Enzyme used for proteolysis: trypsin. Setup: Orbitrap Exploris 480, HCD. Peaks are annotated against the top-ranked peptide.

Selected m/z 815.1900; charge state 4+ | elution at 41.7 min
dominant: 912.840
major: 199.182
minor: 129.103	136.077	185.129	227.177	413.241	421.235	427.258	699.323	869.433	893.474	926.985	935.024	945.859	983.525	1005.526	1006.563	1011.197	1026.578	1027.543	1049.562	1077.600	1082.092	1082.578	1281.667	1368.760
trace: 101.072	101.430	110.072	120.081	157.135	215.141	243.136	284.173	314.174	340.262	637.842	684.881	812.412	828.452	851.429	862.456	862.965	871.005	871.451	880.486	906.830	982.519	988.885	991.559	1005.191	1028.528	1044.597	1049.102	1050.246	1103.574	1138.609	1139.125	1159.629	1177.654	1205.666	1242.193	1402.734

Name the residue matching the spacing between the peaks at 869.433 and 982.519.
The interval measures 113.086 and matches leucine or isoleucine (L/I), residue mass 113.084.

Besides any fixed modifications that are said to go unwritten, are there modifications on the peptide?
No, none to report.

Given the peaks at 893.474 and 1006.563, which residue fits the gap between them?
gap=113.089; residue=leucine or isoleucine (L/I); residue mass=113.084

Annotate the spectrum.
284.173  y2
421.235  y3
699.323  y5
812.412  y6
869.433  y7
982.519  y8
1281.667  y11
862.456  y15²⁺
926.985  y16²⁺
983.525  y17²⁺
1011.197  y27³⁺
227.177  b2
340.262  b3
893.474  b8
1006.563  b9
1077.600  b10
1205.666  b11
1082.092  b20²⁺
1138.609  b21²⁺
129.103  y1-H2O
851.429  y7-H2O
1082.578  y19-NH3²⁺
637.842  b12-H2O²⁺
199.182  a2
413.241  internal GELI
101.072  imm Q
110.072  imm H
136.077  imm Y
862.965  y15²⁺ M+1

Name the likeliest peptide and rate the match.
IILVDHSDLAQSLENLSKGELIGIYDHHK (confident, 99%)

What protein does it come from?
inorganic diphosphatase (C3Y92_11915, A0A4P6HRG7, Solidesulfovibrio carbinolicus), residues 69 to 97.

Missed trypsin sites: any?
1 (after K18).

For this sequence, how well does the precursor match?
Taking 815.1846 as the calculated m/z, the error equals +6.7 ppm.

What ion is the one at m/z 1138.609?
The signal at m/z 1138.609 corresponds to b21²⁺, namely the first 21 residues (IILVDHSDLAQSLENLSKGEL), charge 2+.